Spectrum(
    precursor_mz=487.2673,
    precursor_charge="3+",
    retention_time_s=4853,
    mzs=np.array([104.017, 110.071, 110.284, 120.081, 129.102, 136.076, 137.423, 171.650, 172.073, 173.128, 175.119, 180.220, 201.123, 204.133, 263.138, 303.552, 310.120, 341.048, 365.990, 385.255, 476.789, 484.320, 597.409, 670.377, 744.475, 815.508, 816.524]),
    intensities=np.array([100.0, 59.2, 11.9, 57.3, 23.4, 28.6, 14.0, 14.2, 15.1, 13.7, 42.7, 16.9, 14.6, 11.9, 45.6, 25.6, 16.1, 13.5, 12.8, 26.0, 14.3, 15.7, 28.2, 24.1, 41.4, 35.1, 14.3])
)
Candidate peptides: {"C(pam)YGLHAFIVPIR": "99%"}
PTMs: propionamide on C1 | Formula: C69H106N18O15S | Share of listed intensity explained: 50% | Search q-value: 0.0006 | Neutral mass: 1458.780 Da
Interpreted peaks: 110.071: Imm-H; 120.081: Imm-F; 175.119: y1; 744.475: y6; 815.508: y7; 136.076: Imm-Y; 597.409: y5; 385.255: y3; 310.120: a2; 484.320: y4; 476.789: y8^2+

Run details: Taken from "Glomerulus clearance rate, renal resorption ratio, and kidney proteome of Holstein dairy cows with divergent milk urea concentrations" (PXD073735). The sample analysed here came from Bos taurus. Sample conditions: strain: German Holstein; material: kidney cortex and medulla; medium: total mixed ration, 15% crude protein. Digestion was done with trypsin. The data come from Q Exactive HF.